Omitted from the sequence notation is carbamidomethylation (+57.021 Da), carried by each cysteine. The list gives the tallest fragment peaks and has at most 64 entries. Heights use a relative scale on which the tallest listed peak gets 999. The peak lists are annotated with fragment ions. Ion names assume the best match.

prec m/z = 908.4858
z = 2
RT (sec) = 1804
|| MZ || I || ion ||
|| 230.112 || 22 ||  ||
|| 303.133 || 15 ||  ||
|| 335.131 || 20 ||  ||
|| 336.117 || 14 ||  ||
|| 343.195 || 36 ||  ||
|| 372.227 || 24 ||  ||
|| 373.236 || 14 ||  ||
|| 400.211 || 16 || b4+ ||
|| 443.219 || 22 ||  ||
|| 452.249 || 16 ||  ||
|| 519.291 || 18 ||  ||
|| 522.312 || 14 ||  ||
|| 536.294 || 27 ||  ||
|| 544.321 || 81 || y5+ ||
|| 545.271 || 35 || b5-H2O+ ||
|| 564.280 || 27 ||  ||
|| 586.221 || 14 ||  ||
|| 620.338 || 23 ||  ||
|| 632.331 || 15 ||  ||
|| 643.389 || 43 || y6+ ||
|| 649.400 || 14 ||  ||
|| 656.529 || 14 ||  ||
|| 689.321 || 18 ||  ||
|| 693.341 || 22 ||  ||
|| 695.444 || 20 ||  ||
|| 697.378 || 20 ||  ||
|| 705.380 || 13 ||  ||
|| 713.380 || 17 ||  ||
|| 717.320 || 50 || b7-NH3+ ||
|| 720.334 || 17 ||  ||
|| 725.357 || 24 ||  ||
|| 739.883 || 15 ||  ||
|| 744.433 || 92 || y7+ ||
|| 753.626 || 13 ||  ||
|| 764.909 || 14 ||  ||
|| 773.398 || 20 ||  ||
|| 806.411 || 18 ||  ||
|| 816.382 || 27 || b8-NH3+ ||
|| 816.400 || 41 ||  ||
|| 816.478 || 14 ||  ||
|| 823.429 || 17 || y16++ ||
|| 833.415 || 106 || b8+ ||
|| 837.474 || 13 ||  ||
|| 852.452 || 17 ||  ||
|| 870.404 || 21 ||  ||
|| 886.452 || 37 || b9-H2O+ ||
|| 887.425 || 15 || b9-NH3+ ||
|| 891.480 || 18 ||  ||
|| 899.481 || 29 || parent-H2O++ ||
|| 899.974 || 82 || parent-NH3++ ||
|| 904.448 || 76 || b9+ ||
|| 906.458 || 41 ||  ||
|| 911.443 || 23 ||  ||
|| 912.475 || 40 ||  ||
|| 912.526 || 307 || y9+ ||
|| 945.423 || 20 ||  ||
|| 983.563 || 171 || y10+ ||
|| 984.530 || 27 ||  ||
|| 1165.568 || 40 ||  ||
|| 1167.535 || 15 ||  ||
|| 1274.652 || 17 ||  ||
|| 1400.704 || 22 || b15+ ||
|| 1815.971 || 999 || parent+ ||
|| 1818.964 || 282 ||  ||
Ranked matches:
  IGTQYGNVAPATVGAIQR (90%)
Modifications: none
Elemental formula: C79H130N24O25
Error: -3.8 ppm
Intensity explained: 65%
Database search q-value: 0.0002
Source protein: HerA helicase-related ATPase (CCNA_00088, A0A0H3C2P9)
Protein's organism: Caulobacter vibrioides
Cleavage: one end was not made by the enzyme
Order taken from the database: I1-G2, T3-Q4, Y5-V8, P10-A11, G14-A15, I16-R18

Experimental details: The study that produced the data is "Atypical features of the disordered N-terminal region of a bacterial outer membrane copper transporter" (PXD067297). Taxon: Caulobacter vibrioides NA1000. Experimental condition: strain: NA1000; medium: PYE. Enzymatic digestion was performed using trypsin. The instrument was timsTOF Pro.